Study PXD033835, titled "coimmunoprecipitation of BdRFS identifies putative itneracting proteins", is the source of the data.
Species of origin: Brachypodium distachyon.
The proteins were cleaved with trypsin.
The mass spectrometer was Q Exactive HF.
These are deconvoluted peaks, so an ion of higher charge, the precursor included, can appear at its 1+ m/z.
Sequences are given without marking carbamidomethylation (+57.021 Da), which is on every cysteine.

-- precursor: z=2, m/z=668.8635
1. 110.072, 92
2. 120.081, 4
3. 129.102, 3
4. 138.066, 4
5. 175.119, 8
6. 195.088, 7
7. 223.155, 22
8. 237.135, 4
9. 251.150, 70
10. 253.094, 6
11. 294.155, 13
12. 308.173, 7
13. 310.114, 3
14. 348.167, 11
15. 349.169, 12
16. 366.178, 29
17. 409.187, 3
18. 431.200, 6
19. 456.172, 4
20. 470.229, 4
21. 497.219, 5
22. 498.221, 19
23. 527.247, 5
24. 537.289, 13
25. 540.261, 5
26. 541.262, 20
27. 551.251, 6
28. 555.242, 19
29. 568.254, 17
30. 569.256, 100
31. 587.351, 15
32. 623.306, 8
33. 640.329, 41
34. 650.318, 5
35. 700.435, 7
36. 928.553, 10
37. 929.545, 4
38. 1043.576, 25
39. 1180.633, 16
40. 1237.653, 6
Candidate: VGHDS[+27.9949]LIGEIIR (highly likely, 90%)
Chemical formula: C58H97N17O19; Error: -1.7 ppm; Share of listed intensity explained: 31%; Cleavages seen: 7 of 11; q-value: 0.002; Source protein: V-type proton ATPase catalytic subunit A (LOC100842214, I1GVU2); Protein positions: 46-57; Protein's organism: Brachypodium distachyon; Neutral mass: 1335.712 Da; Order not fixed by the main ion series: S5-L6, G8-I11
Matched peaks: Imm-H 110.072, a2+ 129.102, y1+ 175.119, b3+ 294.155, internal GHD 310.114, b4+ 409.187, y5+ 587.351, y6+ 700.435, y8+ 928.553, y9+ 1043.576, y10+ 1180.633, y11+ 1237.653